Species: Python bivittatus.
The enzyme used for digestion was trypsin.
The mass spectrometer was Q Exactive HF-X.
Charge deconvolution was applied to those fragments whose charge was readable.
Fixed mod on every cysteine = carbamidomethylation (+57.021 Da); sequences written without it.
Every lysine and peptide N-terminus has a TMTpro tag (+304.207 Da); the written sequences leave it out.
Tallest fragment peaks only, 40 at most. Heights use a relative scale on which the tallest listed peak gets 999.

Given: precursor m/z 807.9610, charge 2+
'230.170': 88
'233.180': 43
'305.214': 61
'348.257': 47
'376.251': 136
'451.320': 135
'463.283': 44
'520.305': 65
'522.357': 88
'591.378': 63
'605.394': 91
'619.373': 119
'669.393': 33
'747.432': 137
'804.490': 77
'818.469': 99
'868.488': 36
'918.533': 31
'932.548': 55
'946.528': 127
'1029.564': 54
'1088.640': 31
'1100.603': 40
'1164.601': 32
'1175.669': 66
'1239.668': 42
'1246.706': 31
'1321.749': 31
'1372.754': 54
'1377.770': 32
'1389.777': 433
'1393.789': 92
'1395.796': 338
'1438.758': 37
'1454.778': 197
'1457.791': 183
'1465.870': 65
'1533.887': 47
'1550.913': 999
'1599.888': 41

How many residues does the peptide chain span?
A total of 10 residues.

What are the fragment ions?
- 451.320: y1
- 522.357: y2
- 669.393: y3
- 868.488: y5
- 1239.668: y9
- 376.251: b1
- 463.283: b2
- 520.305: b3
- 619.373: b4
- 747.432: b5
- 818.469: b6
- 946.528: b7
- 1164.601: b9
- 605.394: y3-64
- 804.490: y5-64
- 932.548: y6-64
- 1088.640: y8-64
- 1175.669: y9-64
- 1029.564: b8-64
- 1100.603: b9-64
- 348.257: a1
- 591.378: a4
- 918.533: a7
- 305.214: whole tag

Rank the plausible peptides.
ASGVQAQM(ox)AK
Confidence: almost certain

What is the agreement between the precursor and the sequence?
Using the theoretical m/z of 807.9601, one obtains an error of +1.1 ppm.

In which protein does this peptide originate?
RNA-binding motif, single-stranded-interacting protein 2 isoform X1 (RBMS2, A0A9F2NCG6), residues 128 to 137.